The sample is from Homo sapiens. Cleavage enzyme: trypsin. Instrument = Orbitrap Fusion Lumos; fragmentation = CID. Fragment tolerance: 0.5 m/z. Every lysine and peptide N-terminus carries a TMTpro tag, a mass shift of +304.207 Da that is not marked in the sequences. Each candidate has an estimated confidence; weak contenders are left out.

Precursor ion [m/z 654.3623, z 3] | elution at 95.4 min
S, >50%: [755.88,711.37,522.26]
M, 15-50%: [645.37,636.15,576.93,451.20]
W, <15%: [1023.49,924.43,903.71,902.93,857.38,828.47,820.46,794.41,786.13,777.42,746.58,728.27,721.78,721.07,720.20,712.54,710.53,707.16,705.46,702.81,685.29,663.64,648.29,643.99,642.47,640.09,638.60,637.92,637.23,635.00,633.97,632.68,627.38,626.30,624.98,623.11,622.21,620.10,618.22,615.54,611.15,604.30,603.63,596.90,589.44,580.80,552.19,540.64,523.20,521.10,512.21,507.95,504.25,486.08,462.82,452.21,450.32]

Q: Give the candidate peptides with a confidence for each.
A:
1. FDDELVESSLAK | 99%

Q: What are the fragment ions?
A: y1 (451.20), b6++ (512.21), y2 (522.26), y2 13C (523.20), b7++ (576.93), b10-H2O++ (711.37), b10++ (720.20), b11++ or y11++ (755.88), b5 (924.43), b6 (1023.49)

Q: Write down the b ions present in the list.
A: b5, b6, b7 and b10.

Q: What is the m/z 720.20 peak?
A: m/z 720.20 is assigned as b10++, that is, the first 10 residues (FDDELVESSL), charge 2+.

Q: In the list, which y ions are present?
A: y1 and y2.

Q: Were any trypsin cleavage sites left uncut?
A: There are none.